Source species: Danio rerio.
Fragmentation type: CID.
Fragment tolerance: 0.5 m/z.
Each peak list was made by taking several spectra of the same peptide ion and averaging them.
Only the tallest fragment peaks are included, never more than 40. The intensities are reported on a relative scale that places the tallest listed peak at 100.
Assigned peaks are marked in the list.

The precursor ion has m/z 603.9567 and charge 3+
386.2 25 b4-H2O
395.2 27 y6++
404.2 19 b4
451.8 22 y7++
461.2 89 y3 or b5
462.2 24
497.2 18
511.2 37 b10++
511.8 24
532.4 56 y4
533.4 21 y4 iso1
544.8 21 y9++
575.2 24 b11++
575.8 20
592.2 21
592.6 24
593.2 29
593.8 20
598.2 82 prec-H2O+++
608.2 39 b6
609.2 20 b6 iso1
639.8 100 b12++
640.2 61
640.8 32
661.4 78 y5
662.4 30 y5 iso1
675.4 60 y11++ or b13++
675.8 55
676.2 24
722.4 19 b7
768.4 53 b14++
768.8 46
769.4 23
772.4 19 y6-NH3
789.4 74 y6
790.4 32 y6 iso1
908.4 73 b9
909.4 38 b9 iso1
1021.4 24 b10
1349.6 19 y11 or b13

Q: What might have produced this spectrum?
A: FGQAGFNADIQEAWQK
Confidence: confident
Alternative assignments: nothing close

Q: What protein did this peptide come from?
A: Hemoglobin subunit beta-2 (ba2, Q90485), residues 119 to 134.

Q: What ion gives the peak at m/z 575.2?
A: At m/z 575.2: b11++, corresponding to the first 11 residues (FGQAGFNADIQ), charge 2+.

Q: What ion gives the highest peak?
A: The peak at m/z 639.8 is assigned to b12++, which represents the first 12 residues (FGQAGFNADIQE), charge 2+.

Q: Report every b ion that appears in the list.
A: b4, b6, b7, b9, b10, b11, b12 and b14.